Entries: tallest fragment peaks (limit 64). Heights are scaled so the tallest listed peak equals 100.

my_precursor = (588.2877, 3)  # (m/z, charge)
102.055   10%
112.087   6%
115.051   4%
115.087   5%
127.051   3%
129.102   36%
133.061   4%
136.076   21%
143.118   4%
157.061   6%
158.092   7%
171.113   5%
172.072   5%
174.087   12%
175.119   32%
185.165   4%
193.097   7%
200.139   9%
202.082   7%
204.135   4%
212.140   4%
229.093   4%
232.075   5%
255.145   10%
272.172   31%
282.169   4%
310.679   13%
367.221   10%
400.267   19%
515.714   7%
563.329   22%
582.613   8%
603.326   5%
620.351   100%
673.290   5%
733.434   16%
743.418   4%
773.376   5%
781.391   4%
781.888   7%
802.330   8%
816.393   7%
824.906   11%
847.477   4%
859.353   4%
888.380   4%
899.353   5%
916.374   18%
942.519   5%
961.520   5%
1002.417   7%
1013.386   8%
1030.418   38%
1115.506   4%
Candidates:
* NSGREEEGGNLGYKPR | 99%
PTMs: none; Calculated monoisotopic mass: 1761.8394 Da; Share of listed intensity explained: 83%; Cleavages seen: 12 of 15; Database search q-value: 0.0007; Residues the ladder does not order: G3-E6
Annotated peaks: 102.055 -> E immonium | 112.087 -> R-NH3 immonium | 115.051 -> internal-GG | 136.076 -> Y immonium | 143.118 -> internal-LG-CO | 158.092 -> y1-NH3 | 171.113 -> internal-LG | 172.072 -> internal-GN | 174.087 -> a2 | 175.119 -> y1 | 202.082 -> b2 | 229.093 -> internal-GGN | 255.145 -> y2-NH3 | 272.172 -> y2 | 282.169 -> y4^2 | 310.679 -> y5^2 | 367.221 -> y6^2 | 400.267 -> y3 | 515.714 -> b10^2 | 563.329 -> y4 | 582.613 -> precursor-NH3^3 | 603.326 -> y5-NH3 | 620.351 -> y5 | 673.290 -> b6 | 733.434 -> y6 | 781.391 -> y14^2 | 781.888 -> y14^2+i | 802.330 -> b7 | 816.393 -> y15-NH3^2 | 824.906 -> y15^2 | 847.477 -> y7 | 859.353 -> b8 | 888.380 -> a9 | 899.353 -> b9-NH3 | 916.374 -> b9 | 961.520 -> y9 | 1002.417 -> a10 | 1013.386 -> b10-NH3 | 1030.418 -> b10

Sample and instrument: The sample analysed here came from Synechococcus elongatus PCC 7942 = FACHB-805. Conditions of this sample: strain: PCC 7942; material: isolated thylakoid membranes; genotype: wild type; medium: BG11; treatment: growth light (40 µmol photons m-2 s-1); time: 14 days. Proteins were proteolysed with trypsin. The data come from Q Exactive.